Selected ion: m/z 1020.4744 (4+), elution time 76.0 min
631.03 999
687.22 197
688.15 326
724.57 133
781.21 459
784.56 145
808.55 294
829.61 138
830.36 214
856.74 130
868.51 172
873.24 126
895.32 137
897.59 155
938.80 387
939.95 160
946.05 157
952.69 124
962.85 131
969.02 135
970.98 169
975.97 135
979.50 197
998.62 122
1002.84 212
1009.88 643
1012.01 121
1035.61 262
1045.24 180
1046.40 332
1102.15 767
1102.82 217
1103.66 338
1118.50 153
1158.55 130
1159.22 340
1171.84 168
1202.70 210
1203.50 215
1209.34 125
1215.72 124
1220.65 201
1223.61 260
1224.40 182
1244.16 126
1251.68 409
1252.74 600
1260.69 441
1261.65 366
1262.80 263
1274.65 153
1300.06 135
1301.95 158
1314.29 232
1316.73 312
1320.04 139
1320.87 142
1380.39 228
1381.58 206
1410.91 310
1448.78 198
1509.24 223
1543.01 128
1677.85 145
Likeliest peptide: EQDGFTGKEEVVEQ[Deamidated]GELNATEEVWIPGEGHPESPEPK (0.15) / EQDGFTGKEEVVEQGELNATEEVWIPGEGHPESPEPK with an M+1 precursor (0.10)
Measured neutral mass: 4077.868 Da
Labelled peaks, assuming the first:
  631.03 y12^2
  938.80 b17^2
  1009.88 y18^2
  1045.24 y19^2
  1102.15 y20^2
  1158.55 y21^2
  1203.50 b11-17
  1220.65 b11
  1251.68 y23^2
  1260.69 y12 or b23^2
  1448.78 b13

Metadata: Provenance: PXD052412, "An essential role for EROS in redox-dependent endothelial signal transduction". organism=Homo sapiens. Sample details: strain: HUVEC; material: cells. For digestion, trypsin was used. Recorded with CID fragmentation (instrument: LTQ Orbitrap Elite). Expect fragment mass errors of up to 0.5 m/z.